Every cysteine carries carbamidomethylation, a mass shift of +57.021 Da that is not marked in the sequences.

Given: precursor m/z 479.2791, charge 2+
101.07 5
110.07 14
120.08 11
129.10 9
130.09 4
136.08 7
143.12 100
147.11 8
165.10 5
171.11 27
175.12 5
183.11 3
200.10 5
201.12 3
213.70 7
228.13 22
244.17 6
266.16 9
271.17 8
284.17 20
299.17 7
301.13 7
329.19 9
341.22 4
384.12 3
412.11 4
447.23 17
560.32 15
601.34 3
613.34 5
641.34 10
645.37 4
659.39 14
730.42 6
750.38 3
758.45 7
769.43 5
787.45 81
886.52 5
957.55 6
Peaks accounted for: 110.07: immonium H; 129.10: y1-18; 130.09: y1-17; 136.08: immonium Y; 143.12: a2; 147.11: y1; 171.11: b2; 228.13: b3; 266.16: y2-18; 284.17: y2; 299.17: b4; 301.13: int(YH); 341.22: int(GAVI); 447.23: y3; 560.32: y4; 659.39: y5; 730.42: y6; 787.45: y7; 886.52: y8; 957.55: p
Match: AVGAVIYHK
Probability correct: 99%
Not ruled out: none found
PTMs: none
Chemical formula: C45H72N12O11
Cleavages seen: 8 of 8
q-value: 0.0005
From protein: LanC-like protein 2 (LANCL2, Q9NS86)
Residues: 156-164
Cleavage: one end was not made by the enzyme
Residues whose order the peaks leave open: none

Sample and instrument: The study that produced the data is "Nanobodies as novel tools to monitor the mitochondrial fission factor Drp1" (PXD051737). This sample is of Homo sapiens origin. The sample: strain: U2OS; material: cell lysate pull-down (bound fraction); extract: nanotrap immunoprecipitation. Enzyme: trypsin. For these measurements the instrument was Q Exactive HF. Charge deconvolution was applied to those fragments whose charge was readable.